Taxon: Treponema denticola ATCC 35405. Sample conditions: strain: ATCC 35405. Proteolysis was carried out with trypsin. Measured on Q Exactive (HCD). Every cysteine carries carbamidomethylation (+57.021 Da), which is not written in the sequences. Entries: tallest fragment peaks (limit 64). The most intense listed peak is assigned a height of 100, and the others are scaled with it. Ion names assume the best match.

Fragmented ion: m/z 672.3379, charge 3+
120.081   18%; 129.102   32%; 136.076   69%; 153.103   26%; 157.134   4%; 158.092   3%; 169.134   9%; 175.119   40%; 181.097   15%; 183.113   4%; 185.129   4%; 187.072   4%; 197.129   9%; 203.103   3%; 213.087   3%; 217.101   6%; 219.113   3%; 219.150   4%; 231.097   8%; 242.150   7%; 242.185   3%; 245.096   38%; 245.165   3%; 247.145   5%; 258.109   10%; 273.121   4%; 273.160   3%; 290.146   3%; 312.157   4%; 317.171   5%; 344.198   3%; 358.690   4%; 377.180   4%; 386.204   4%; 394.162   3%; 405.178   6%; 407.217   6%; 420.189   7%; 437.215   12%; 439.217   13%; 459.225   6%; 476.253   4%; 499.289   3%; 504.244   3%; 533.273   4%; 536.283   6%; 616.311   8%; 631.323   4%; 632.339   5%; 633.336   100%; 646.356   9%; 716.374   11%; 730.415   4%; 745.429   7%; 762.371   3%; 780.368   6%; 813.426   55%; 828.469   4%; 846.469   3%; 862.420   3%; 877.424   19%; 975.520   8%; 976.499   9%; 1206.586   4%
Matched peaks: 175.119 is y1+, 290.146 is y2+, 437.215 is y3+, 219.113 is y3++, 536.283 is y4+, 633.336 is y5+, 317.171 is y5++, 780.368 is y6+, 877.424 is y7+, 439.217 is y7++, 242.185 is b2+, 499.289 is b5+, 646.356 is b6+, 745.429 is b7+, 846.469 is b8+, 975.520 is b9+, 158.092 is y1-NH3+, 273.121 is y2-NH3+, 420.189 is y3-NH3+, 616.311 is y5-NH3+, 716.374 is y6-CH4SO+, 762.371 is y6-H2O+, 813.426 is y7-CH4SO+, 407.217 is y7-CH4SO++, 1206.586 is y10-CH4SO+, 828.469 is b8-H2O+, 169.134 is PV-CO internal, 187.072 is GE internal, 197.129 is PV internal, 203.103 is TE-CO internal, 213.087 is TE-H2O internal, 217.101 is PM(ox)-CO internal, 219.150 is FV-CO internal, 231.097 is TE internal, 245.096 is PM(ox) internal, 247.145 is FV internal, 258.109 is GEA internal, 344.198 is PVF internal, 386.204 is KGEA internal, 394.162 is TEY internal, 405.178 is GEAF internal, 459.225 is PVFD internal, 120.081 is imm F, 136.076 is imm Y
Best match: IKGEAFVTEYPM(ox)PVFDR, very strong, 99%
Modifications: oxidation on M12 | Calculated monoisotopic mass: 2013.9870 Da | Mass error: +2.4 ppm | Explained intensity: 79% | Bond coverage: 13 of 16 | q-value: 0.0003 | Order not shown by the fragments: I1-K2, G3-A5